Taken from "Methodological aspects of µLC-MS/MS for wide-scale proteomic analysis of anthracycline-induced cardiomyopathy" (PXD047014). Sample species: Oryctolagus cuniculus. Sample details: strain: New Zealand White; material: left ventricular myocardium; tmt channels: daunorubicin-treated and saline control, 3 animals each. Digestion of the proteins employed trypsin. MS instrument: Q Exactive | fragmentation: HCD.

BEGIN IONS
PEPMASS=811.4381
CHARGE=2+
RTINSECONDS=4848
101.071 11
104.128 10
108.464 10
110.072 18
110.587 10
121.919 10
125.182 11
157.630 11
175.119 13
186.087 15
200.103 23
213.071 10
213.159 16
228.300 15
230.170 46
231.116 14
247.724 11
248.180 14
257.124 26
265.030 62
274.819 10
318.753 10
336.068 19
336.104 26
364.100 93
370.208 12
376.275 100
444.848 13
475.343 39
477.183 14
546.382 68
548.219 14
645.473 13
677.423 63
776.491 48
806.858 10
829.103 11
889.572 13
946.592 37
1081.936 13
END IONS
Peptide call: C[+45.9877]DVIAQGIVMAVK[+229.1629]
Confidence: 99%
Explained intensity: 75% | Bond coverage: 11 of 12 | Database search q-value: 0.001 | Species: Oryctolagus cuniculus
Ion assignments: y1+ at 376.275, y2+ at 475.343, y3+ at 546.382, y4+ at 677.423, y5+ at 776.491, y6+ at 889.572, y7+ at 946.592, b2+ at 265.030, b3+ at 364.100, b4+ at 477.183, b5+ at 548.219, a3+ at 336.104, internal QG at 186.087, internal AQ at 200.103, internal VI at 213.159, internal VM at 231.116, internal AQG at 257.124, internal IAQG at 370.208, imm. Q at 101.071, cleaved tag at 230.170